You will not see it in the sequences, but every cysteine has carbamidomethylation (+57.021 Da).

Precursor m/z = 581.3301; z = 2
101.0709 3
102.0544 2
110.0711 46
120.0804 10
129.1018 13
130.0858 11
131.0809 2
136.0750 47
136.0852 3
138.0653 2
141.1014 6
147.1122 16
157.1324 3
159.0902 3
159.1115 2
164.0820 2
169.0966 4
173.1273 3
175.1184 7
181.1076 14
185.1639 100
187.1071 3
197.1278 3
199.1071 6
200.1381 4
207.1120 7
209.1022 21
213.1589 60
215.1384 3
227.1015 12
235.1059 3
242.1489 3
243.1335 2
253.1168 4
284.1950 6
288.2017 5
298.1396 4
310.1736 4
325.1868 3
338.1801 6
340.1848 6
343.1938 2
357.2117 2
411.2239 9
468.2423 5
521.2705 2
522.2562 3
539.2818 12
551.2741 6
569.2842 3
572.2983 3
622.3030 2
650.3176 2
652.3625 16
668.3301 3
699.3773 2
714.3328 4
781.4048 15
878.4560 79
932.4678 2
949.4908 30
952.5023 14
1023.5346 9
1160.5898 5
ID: VIAPELQTYK 0.99
Chemical formula: C54H88N12O16
Share of listed intensity explained: 70%
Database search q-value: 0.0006
Observed mass: 1160.646 Da
Stretches of unproven order: V1-I2
Ions assigned:
101.0709 3 imm. Q
102.0544 2 imm. E
110.0711 46 ?
120.0804 10 ?
129.1018 13 y1-H2O+
130.0858 11 y1-NH3+
131.0809 2 ?
136.0750 47 imm. Y
136.0852 3 ?
138.0653 2 ?
141.1014 6 int AP-CO
147.1122 16 y1+
157.1324 3 ?
159.0902 3 ?
159.1115 2 ?
164.0820 2 ?
169.0966 4 int AP
173.1273 3 ?
175.1184 7 ?
181.1076 14 ?
185.1639 100 a2+
187.1071 3 ?
197.1278 3 ?
199.1071 6 int PE-CO
200.1381 4 ?
207.1120 7 ?
209.1022 21 ?
213.1589 60 b2+
215.1384 3 int EL-CO
227.1015 12 int PE
235.1059 3 ?
242.1489 3 int LQ
243.1335 2 int EL
253.1168 4 ?
284.1950 6 b3+
288.2017 5 ?
298.1396 4 int APE
310.1736 4 y2+
325.1868 3 int LQT-H2O
338.1801 6 ?
340.1848 6 int PEL
343.1938 2 int LQT
357.2117 2 ?
411.2239 9 y3+
468.2423 5 int PELQ
521.2705 2 y4-H2O+
522.2562 3 y4-NH3+
539.2818 12 y4+
551.2741 6 ?
569.2842 3 ?
572.2983 3 ?
622.3030 2 ?
650.3176 2 ?
652.3625 16 y5+
668.3301 3 ?
699.3773 2 ?
714.3328 4 ?
781.4048 15 y6+
878.4560 79 y7+
932.4678 2 y8-NH3+
949.4908 30 y8+
952.5023 14 ?
1023.5346 9 ?
1160.5898 5 ?

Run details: Protease: trypsin. What were the spectra measured on? Q Exactive. Fragment m/z values are singly charged equivalents where a charge could be assigned, and as recorded otherwise.